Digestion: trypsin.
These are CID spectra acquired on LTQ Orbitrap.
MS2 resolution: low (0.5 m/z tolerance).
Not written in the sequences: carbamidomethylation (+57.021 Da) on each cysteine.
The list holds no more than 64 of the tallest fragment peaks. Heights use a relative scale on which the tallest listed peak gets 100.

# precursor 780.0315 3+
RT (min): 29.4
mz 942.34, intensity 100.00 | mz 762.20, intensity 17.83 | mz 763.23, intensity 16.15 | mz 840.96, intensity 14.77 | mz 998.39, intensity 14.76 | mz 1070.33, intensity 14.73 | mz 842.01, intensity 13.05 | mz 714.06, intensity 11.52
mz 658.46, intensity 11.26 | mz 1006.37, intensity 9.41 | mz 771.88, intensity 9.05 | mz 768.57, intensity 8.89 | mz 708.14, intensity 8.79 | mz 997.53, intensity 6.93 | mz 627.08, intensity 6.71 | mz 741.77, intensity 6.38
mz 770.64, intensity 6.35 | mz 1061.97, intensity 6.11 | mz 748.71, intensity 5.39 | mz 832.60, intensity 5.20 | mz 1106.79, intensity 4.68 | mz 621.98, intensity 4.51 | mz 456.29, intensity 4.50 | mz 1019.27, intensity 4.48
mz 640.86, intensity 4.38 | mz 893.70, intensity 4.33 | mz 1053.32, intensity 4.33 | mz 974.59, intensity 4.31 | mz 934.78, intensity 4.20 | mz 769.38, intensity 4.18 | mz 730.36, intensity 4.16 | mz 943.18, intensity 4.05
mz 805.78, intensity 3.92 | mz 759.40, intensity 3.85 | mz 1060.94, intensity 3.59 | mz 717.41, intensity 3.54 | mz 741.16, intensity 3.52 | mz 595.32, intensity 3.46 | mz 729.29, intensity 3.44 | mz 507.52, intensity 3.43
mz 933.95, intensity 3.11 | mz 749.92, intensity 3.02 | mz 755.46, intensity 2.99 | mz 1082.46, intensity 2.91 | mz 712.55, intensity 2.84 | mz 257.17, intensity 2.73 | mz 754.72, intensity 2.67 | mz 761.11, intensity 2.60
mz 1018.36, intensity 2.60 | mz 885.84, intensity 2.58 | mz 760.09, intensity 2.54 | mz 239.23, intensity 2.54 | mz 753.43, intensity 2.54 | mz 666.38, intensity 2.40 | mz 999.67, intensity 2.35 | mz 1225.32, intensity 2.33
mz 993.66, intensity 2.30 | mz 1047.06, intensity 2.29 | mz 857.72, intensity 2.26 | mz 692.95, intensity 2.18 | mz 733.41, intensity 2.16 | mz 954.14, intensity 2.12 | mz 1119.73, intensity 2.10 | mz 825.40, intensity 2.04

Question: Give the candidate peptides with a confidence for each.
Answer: AQQQPPREGLM(ox)NDQAPQEER
How sure: 99%
Other candidates: none

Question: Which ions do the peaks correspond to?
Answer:
b4	456.29
y5	658.46
y18+++	714.06
y6	729.29
b15++	840.96
y16++	942.34
y17++	1006.37
y18++	1070.33
b19++	1082.46

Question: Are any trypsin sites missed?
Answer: missed=1; after R7.

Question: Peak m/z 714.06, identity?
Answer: Identity of m/z 714.06: y18+++ - the last 18 residues (QQPPREGLMNDQAPQEER), charge 3+.

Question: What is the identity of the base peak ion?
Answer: m/z 942.34 represents y16++, namely the last 16 residues (PPREGLMNDQAPQEER), charge 2+.

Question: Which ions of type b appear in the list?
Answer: b4, b15 and b19.